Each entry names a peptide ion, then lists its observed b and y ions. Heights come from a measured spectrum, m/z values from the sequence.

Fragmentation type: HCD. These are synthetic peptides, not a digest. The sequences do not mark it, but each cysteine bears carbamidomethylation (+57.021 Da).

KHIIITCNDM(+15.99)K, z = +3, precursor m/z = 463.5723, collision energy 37
147.113/18 (y1),
190.126/2 (b3^2+),
246.668/6 (b4^2+),
266.161/54 (b2),
294.148/61 (y2),
303.210/2 (b5^2+),
342.128/4 (y5^2+),
379.245/100 (b3),
392.652/2 (y6^2+),
409.175/19 (y3),
492.329/82 (b4),
523.218/29 (y4),
605.413/14 (b5),
683.249/30 (y5),
706.461/4 (b6),
784.296/27 (y6),
897.380/3 (y7)

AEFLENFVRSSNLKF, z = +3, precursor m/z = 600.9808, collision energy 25
166.086/4 (y1),
201.087/32 (b2),
261.158/3 (y4^2+),
294.181/3 (y2),
348.155/9 (b3),
426.240/2 (y7^2+),
461.239/2 (b4),
475.775/1 (y8^2+),
549.309/3 (y9^2+),
606.330/10 (y10^2+),
670.852/36 (y11^2+),
727.394/38 (y12^2+),
800.928/100 (y13^2+),
818.428/1 (b14^2+),
865.449/4 (y14^2+)

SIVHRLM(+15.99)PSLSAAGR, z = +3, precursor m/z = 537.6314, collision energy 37
175.119/27 (y1),
201.123/83 (b2),
232.140/8 (y2),
297.180/12 (b5^2+),
303.178/18 (y3),
353.722/12 (b6^2+),
374.215/25 (y4),
379.711/8 (y8^2+),
427.239/18 (b7^2+),
461.247/95 (y5),
519.282/12 (b9^2+),
574.331/58 (y6),
587.822/25 (y11^2+),
593.352/12 (b5),
656.351/83 (y12^2+),
661.363/55 (y7),
705.885/75 (y13^2+),
758.416/100 (y8),
853.471/15 (b7),
905.451/2 (y9)

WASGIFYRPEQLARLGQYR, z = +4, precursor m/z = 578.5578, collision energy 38
175.119/12 (y1),
258.124/4 (b2),
338.182/1 (y2),
396.727/1 (y6^2+),
488.788/2 (y8^2+),
523.262/5 (y4),
550.634/4 (y13^3+),
552.817/10 (y9^2+),
599.657/13 (y14^3+),
636.346/8 (y5),
637.351/8 (y15^3+),
656.359/17 (y16^3+),
665.865/23 (y11^2+),
685.369/95 (y17^3+),
709.048/100 (y18^3+),
713.037/2 (b18^3+),
743.916/2 (y12^2+)

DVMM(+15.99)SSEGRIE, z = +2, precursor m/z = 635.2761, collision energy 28
148.060/16 (y1),
215.103/43 (b2),
261.145/8 (y2),
346.143/28 (b3),
417.246/3 (y3),
462.708/13 (y8^2+),
474.267/27 (y4),
493.179/13 (b4),
505.208/7 (b9^2+),
528.228/66 (y9^2+),
580.211/3 (b5),
603.310/25 (y5),
690.342/38 (y6),
777.374/100 (y7),
924.409/41 (y8),
1009.408/6 (b9),
1055.450/21 (y9),
1122.492/2 (b10)

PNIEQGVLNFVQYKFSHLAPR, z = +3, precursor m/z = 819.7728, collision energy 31
175.119/4 (y1),
212.103/100 (b2),
272.172/18 (y2),
325.187/34 (b3),
343.209/15 (y3),
454.230/21 (b4),
456.293/8 (y4),
478.277/3 (y8^2+),
559.809/4 (y9^2+),
582.288/8 (b5),
593.352/9 (y5),
623.838/4 (y10^2+),
639.310/3 (b6),
673.372/7 (y11^2+),
680.384/19 (y6),
738.378/8 (b7),
746.907/7 (y12^2+),
803.928/14 (y13^2+),
827.452/28 (y7),
851.462/4 (b8),
860.470/25 (y14^2+),
910.004/6 (y15^2+),
938.515/38 (y16^2+),
955.547/17 (y8),
965.505/6 (b9),
1002.544/23 (y17^2+),
1058.055/8 (b18^2+),
1067.066/28 (y18^2+),
1112.573/4 (b10),
1118.611/17 (y9),
1123.608/15 (y19^2+),
1180.629/6 (y20^2+),
1246.669/19 (y10),
1345.738/7 (y11),
1492.806/3 (y12),
1606.849/3 (y13)